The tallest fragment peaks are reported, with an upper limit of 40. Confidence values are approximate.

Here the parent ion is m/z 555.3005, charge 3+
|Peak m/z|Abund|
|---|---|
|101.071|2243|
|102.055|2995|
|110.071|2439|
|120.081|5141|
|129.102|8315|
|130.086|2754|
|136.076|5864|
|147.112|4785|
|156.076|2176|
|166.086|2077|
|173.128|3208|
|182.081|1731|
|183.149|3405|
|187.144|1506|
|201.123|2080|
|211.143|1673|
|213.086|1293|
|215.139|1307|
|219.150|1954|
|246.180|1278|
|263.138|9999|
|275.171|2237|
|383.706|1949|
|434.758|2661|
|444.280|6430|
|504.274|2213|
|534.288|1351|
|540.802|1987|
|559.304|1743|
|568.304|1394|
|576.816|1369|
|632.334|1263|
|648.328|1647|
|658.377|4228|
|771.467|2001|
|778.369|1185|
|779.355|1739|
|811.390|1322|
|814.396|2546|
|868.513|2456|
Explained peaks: 101.071 (a1); 102.055 (imm E); 129.102 (y1-H2O); 130.086 (y1-NH3); 147.112 (y1); 246.180 (y2); 434.758 (y8++); 444.280 (y4); 534.288 (y10-NH3++); 559.304 (y5); 658.377 (y6); 771.467 (y7); 778.369 (b7-H2O); 779.355 (b7-NH3); 868.513 (y8)
Sequence: QEKPPDTPIVDPTVK
Chance of being right: 0.99
Chemical formula: C74H122N18O25 | Monoisotopic mass: 1662.8829 Da | Protein: Chromodomain-helicase-DNA-binding protein 5 (CHD5, Q8TDI0) | Taxon: Homo sapiens | Order not shown by the fragments: Q1-T7, P12-T13

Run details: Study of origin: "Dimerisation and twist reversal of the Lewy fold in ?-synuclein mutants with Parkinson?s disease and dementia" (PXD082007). The sample was obtained from Homo sapiens. Sample conditions: material: brain; extract: sarkosyl-insoluble fraction; method: label-free LC-MS/MS, Q Exactive Plus. The peptides come from proteins digested with trypsin. The technique used to fragment the peptides was HCD.